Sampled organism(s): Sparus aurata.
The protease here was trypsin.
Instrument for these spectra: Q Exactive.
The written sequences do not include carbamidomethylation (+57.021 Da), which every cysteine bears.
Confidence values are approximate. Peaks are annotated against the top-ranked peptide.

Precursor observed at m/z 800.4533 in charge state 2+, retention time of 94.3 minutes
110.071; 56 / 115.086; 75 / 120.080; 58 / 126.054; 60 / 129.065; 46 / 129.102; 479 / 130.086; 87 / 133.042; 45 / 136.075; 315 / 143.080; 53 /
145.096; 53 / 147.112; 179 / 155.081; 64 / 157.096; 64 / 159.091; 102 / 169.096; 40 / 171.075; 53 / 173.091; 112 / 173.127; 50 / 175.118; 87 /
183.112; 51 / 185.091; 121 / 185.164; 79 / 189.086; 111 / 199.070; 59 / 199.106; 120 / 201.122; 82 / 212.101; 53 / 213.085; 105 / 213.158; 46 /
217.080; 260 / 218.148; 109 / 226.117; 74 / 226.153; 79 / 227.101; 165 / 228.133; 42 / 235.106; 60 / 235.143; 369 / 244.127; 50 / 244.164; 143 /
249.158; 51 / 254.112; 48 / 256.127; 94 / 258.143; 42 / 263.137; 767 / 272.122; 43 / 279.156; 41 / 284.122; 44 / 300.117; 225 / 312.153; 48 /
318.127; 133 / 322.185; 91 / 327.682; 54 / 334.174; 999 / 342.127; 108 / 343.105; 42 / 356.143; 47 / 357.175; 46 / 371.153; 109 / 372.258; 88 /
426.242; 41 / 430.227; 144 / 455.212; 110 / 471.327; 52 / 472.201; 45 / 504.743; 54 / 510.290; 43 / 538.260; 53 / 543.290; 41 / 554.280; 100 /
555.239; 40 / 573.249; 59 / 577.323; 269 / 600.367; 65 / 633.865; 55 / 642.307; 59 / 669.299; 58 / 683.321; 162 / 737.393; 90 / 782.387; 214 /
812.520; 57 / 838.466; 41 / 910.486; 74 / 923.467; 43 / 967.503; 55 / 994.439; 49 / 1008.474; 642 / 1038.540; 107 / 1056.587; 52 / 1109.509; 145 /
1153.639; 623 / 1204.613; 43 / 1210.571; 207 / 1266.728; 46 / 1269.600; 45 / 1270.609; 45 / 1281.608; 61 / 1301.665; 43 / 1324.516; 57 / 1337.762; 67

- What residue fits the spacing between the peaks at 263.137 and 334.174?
  The gap comes to 71.037. The residue that fits is alanine (A), residue mass 71.037.

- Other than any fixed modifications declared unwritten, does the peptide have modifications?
  Negative.

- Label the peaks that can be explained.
  y1-18 129.10
y1-17 130.09
imm Y 136.08
y1 147.11
y2-18 226.15
a2 235.14
y2 244.16
b2 263.14
b3 334.17
internal PED 342.13
y3 372.26
internal LPED 455.21
y4 471.33
internal PEDLV 554.28
y10^2 577.32
y5 600.37
y11^2 633.87
internal PEDLVE 683.32
y7 812.52
y9 1056.59
y10 1153.64
y11 1266.73
y12 1337.76

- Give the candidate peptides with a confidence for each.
  VYALPEDLVEVKPK - 99%

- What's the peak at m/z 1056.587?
  The annotation at m/z 1056.587 is y9, which stands for the last 9 residues (EDLVEVKPK), charge 1+.

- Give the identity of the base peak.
  The ion observed at m/z 334.174 is b3. It represents the first 3 residues (VYA), charge 1+.

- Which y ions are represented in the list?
  y1, y2, y3, y4, y5, y7, y9, y10, y11 and y12.

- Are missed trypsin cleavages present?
  None.